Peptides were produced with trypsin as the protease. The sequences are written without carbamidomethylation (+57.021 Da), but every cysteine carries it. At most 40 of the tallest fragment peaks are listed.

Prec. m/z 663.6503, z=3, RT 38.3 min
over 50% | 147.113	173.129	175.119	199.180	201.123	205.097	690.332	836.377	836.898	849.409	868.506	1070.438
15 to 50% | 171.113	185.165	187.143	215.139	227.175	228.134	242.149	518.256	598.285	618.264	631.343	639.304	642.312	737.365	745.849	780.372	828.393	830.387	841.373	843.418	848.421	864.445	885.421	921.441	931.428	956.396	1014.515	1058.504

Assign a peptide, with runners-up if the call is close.
1) FGLYEPSHGSAPDIAGQDK, probability 99%

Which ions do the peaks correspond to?
147.113 -> y1, 518.256 -> y5, 631.343 -> y6, 843.418 -> y8, 1058.504 -> y11, 598.285 -> y12++, 690.332 -> y14++, 836.377 -> y16++, 921.441 -> y18++, 205.097 -> b2, 931.428 -> b8, 745.849 -> y15-H2O++, 242.149 -> internal-IAG

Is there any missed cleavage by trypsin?
None were missed.

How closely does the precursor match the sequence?
Calc. m/z 663.6498, error +0.8 ppm.

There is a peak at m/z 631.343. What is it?
m/z 631.343, ion y6, the last 6 residues (IAGQDK), charge 1+.